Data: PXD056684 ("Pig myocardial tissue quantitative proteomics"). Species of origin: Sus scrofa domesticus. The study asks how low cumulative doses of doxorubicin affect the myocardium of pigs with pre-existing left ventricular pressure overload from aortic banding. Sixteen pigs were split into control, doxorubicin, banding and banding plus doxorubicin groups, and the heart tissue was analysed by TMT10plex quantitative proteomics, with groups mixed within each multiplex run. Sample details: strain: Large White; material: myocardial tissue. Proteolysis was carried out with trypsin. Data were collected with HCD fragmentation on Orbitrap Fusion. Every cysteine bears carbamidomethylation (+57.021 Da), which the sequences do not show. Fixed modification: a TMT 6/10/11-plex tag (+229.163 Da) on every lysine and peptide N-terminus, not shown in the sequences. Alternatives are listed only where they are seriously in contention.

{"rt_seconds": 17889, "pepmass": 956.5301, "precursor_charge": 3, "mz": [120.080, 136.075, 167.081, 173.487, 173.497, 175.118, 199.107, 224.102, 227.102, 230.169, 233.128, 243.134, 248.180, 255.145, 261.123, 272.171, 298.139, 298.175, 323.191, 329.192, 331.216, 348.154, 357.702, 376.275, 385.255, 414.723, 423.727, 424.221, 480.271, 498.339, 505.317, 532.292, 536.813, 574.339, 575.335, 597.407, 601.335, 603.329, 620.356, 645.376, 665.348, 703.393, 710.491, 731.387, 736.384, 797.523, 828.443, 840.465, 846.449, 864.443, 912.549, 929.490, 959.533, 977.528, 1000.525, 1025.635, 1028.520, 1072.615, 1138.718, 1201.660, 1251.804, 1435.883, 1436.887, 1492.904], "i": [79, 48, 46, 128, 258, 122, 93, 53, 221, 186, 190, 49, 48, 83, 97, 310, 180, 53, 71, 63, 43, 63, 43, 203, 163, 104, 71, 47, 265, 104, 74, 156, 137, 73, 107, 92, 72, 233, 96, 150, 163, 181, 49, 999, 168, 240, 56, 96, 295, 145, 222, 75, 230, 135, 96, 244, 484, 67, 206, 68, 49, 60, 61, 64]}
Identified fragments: 175.118 is y(1); 272.171 is y(2); 385.255 is y(3); 498.339 is y(4); 597.407 is y(5); 710.491 is y(6); 797.523 is y(7); 912.549 is y(8); 1025.635 is y(9); 1138.718 is y(10); 1251.804 is y(11); 1435.883 is y(13); 1492.904 is y(14); 331.216 is b(1); 532.292 is b(4); 603.329 is b(5); 731.387 is b(6); 828.443 is b(7); 1028.520 is b(9); 255.145 is y(2)-NH3; 575.335 is a(5); 703.393 is a(6); 1000.525 is a(9); 199.107 is int PE-CO; 227.102 is int PE; 233.128 is int PY-CO; 261.123 is int PY; 298.139 is int PEA; 298.175 is int PSL; 348.154 is int PYS; 136.075 is Imm-Y; 230.169 is tag ion; 1436.887 is y(13) iso1
Match: TGGSAQPEAPYSGPSLLIDSLVLLPR
Match probability: 99%
Elemental formula: C126[13C]4H212N31[15N]O40
Precursor error: +1.4 ppm
Share of listed intensity explained: 61%
Bonds covered: 19 of 25
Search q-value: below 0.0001
Observed mass: 2866.568 Da